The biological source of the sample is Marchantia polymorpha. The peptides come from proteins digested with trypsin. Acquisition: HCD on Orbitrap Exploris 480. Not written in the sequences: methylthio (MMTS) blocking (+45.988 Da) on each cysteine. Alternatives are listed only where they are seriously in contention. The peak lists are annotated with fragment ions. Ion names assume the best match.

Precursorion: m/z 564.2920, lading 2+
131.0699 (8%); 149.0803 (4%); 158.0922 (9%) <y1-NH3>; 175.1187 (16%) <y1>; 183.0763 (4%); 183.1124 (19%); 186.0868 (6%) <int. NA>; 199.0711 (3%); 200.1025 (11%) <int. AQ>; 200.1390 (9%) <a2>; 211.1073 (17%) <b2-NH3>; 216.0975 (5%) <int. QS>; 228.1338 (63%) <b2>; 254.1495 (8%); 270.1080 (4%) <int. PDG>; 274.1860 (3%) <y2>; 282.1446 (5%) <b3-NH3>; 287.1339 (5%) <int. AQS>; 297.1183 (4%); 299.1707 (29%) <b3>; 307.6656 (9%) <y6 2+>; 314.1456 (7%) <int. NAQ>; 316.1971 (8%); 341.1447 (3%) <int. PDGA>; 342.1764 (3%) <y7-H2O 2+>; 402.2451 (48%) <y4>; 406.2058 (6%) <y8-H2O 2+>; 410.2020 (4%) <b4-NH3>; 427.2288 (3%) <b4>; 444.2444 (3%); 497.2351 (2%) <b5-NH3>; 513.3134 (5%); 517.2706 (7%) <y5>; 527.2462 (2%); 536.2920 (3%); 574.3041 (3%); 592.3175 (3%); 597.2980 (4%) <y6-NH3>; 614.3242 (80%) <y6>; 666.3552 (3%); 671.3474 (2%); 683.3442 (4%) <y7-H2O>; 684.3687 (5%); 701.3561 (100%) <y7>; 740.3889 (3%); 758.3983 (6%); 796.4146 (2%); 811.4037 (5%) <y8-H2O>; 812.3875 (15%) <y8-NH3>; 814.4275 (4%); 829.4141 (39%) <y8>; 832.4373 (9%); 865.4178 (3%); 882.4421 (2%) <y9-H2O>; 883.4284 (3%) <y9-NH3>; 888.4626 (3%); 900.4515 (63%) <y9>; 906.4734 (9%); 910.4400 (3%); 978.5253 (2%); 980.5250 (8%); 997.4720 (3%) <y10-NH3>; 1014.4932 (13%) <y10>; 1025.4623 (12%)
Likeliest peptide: LNAQSPDGAVR
Chance of being right: 0.99
Molecular formula: C46H78N16O17; Theoretical neutral mass: 1126.5731 Da; Error: -3.2 ppm; Share of listed intensity explained: 80%; Bonds covered: 9 of 10; Specificity: one end was not made by the enzyme; Order not fixed by the main ion series: G8-A9